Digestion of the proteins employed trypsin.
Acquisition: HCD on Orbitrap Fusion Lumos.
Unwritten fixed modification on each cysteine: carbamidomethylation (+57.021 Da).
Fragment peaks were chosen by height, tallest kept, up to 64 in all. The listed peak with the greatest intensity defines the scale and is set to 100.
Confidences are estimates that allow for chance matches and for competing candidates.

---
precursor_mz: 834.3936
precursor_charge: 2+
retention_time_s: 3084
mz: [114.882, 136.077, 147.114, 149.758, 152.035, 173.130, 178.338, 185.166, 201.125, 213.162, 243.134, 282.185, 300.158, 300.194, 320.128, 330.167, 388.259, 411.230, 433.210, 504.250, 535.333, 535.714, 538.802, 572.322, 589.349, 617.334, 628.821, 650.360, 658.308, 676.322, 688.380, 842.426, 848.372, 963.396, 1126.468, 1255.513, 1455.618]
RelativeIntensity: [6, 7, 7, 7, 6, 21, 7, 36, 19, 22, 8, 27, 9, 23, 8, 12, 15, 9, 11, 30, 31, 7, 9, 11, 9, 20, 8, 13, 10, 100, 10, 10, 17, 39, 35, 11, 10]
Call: LVSIEYN[+0.9840]GDPSSEEK (99%)
Molecular formula: C71H110N16O30 | Theoretical neutral mass: 1666.7574 Da | Matched intensity: 63% | Backbone bonds with an ion: 8 of 14 | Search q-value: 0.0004 | Neutral mass: 1666.773 Da | Order taken from the database: L1-V2, G8-D9, P10-E14
Ion assignments: y6 676.322; y9 963.396; a2 185.166; y10 1126.468; b3-H2O 282.185; b3 300.194; b2 213.162; internal SI-CO 173.130; internal SI 201.125; y8 848.372; internal SIE 330.167; y11 1255.513; y13 1455.618; y6-H2O 658.308; internal IE 243.134; Y immonium 136.077; y1 147.114